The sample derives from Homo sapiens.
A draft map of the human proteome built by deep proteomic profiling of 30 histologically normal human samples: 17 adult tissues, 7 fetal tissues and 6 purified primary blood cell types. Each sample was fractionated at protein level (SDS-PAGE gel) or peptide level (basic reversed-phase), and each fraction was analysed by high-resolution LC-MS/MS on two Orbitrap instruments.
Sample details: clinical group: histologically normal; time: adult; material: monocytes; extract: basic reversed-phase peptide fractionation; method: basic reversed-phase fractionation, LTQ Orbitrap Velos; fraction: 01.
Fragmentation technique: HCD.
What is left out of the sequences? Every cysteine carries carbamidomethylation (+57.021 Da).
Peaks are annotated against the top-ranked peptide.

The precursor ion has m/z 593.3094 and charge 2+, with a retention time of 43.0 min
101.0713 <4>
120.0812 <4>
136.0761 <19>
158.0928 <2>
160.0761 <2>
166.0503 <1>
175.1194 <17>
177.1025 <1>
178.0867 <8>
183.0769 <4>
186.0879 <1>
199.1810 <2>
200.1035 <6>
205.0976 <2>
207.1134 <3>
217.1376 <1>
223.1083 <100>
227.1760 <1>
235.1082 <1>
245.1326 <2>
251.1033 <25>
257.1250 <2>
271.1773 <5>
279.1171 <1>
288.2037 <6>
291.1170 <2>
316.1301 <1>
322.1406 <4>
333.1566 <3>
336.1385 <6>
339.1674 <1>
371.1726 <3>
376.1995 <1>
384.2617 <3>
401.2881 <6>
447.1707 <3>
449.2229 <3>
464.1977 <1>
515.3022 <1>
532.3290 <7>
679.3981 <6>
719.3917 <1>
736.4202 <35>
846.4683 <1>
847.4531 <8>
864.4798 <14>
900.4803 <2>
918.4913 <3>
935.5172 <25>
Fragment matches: 101.07: imm(Q) | 120.08: imm(F) | 136.08: imm(Y) | 158.09: y1-NH3 | 175.12: y1 | 177.10: int. GF-CO | 186.09: int. QG | 199.18: int. LL-CO | 200.10: int. AQ | 205.10: int. GF | 207.11: int. YA-CO | 217.14: int. ML-CO | 223.11: a2 | 227.18: int. LL | 235.11: int. YA | 245.13: int. ML | 251.10: b2 | 257.13: int. AQG | 271.18: y2-NH3 | 279.12: int. FM | 288.20: y2 | 322.14: b3 | 333.16: int. QGF | 336.14: int. GFM | 384.26: y3-NH3 | 401.29: y3 | 449.22: int. GFML | 464.20: int. QGFM | 515.30: y4-NH3 | 532.33: y4 | 679.40: y5 | 719.39: y6-NH3 | 736.42: y6 | 847.45: y7-NH3 | 864.48: y7 | 918.49: y8-NH3 | 935.52: y8
Best candidate: SYAQGFMLLR
How sure: confident
Next best: n/a
Chemical formula: C54H84N14O14S | Mass error: +2.6 ppm | Intensity explained: 92% | Backbone bonds with an ion: 8 of 9 | Source protein: 6-phosphogluconate dehydrogenase, decarboxylating (PGD, P52209) | Residues: 334-343 | Observed mass: 1184.604 Da | Residues the ladder does not order: S1-Y2